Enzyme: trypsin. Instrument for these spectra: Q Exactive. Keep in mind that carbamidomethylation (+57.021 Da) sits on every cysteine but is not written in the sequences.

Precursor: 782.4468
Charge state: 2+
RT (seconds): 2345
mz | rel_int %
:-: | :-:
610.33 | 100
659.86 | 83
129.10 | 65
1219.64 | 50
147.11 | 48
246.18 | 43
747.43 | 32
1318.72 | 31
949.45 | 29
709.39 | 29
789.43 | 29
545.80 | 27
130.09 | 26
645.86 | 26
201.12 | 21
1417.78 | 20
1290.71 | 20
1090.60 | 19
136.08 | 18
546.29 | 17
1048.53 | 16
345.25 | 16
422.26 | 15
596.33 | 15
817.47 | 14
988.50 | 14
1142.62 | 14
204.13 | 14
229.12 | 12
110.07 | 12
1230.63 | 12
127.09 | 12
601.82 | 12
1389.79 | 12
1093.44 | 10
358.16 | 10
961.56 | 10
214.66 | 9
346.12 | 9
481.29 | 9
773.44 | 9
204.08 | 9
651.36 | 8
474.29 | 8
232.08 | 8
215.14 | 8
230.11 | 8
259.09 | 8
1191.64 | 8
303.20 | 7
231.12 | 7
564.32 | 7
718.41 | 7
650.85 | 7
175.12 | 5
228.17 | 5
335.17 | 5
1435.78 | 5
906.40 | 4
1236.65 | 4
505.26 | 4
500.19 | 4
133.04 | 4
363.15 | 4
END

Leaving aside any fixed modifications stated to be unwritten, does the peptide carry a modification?
No, none to report.

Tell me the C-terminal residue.
That is lysine (K).

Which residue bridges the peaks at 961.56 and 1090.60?
The gap amounts to 129.04; the matching residue is glutamate (E) at residue mass 129.04.

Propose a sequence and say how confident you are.
* KHRPIDTLEEVVK (secure, 99%)

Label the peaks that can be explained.
110.07 Imm-H
129.10 y1-H2O
130.09 y1-NH3
147.11 y1
201.12 internal ID-CO
215.14 internal TL
228.17 y2-H2O
229.12 internal ID
246.18 y2
259.09 internal EE
345.25 y3
358.16 internal EEV
422.26 b3
474.29 y4
481.29 b8^2
545.80 b9^2
601.82 b10-NH3^2
610.33 b10^2
650.85 b11-H2O^2
651.36 b11-H2O^2 isotope
659.86 b11^2
709.39 b12^2
718.41 y12^2
747.43 b6
773.44 p-H2O^2
817.47 y7
961.56 b8
1090.60 b9
1142.62 y10
1191.64 a10
1219.64 b10
1290.71 a11
1318.72 b11
1389.79 a12
1417.78 b12
1435.78 y12

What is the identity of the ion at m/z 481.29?
The peak at m/z 481.29 is assigned to b8^2, which represents the first 8 residues (KHRPIDTL), charge 2+.